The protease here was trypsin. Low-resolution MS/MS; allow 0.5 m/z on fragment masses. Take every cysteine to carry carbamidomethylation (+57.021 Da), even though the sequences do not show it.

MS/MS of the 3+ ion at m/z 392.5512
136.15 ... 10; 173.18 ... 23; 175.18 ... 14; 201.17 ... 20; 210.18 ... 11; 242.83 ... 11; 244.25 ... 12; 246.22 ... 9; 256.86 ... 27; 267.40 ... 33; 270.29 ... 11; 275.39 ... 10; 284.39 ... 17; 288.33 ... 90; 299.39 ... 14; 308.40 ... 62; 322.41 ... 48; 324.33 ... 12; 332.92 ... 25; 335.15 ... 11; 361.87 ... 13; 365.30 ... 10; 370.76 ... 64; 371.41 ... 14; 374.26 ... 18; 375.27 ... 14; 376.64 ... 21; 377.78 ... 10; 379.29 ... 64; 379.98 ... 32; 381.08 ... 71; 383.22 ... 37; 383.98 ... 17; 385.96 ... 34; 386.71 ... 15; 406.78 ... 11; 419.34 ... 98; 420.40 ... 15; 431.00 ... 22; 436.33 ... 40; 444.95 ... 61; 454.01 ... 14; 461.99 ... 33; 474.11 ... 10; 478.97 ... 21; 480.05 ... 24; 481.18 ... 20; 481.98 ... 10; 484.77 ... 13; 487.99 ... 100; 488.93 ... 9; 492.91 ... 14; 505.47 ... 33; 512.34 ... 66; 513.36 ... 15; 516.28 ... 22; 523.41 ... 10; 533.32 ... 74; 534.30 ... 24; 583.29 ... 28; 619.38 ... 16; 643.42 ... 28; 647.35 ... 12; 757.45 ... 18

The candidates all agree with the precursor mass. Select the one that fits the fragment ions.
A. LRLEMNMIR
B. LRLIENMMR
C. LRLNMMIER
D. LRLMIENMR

A fits best. A count of matched b and y ions gives 17 for A, 4 for B, 6 for C and 7 for D.

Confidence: 0.99
Identified fragments: 175.18 is y1, 210.18 is y3 2+, 256.86 is b4 2+, 267.40 is y4 2+, 270.29 is b2 or y2-H2O, 288.33 is y2, 322.41 is b5 2+, 332.92 is y5 2+, 365.30 is b3-H2O, 379.29 is b6 2+, 383.22 is b3, 419.34 is y3, 420.40 is y3 13C, 444.95 is b7 2+, 454.01 is y7 2+, 512.34 is b4, 513.36 is b4 13C, 533.32 is y4, 534.30 is y4 13C, 643.42 is b5, 757.45 is b6